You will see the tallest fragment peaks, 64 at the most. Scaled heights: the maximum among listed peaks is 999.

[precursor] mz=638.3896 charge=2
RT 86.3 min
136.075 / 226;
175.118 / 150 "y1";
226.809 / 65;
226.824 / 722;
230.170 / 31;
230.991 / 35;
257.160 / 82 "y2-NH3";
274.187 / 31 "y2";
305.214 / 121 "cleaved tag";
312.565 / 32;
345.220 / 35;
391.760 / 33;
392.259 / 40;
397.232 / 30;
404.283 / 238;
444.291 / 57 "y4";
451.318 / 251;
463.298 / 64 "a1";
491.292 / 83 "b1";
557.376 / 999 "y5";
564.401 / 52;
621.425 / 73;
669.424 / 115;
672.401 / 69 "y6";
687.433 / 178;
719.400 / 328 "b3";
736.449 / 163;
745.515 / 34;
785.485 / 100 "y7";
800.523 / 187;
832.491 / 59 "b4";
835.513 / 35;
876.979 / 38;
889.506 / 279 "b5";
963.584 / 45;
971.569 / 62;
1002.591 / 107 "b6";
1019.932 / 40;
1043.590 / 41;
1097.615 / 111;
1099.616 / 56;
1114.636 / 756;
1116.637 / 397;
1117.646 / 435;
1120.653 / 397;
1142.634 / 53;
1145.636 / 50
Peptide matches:
1) (tmtpro)-WLDLGIVR - 0.99
Modifications: a TMTpro tag on the N-terminus; Formula: C54[13C]7H99N13[15N]2O14; Theoretical neutral mass: 1274.7671 Da; Explained intensity: 33%; Cleavages seen: 7 of 7; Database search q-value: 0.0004; Stretches of unproven order: none

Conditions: The protease here was trypsin. Tandem mass spectra were obtained on Orbitrap Fusion Lumos.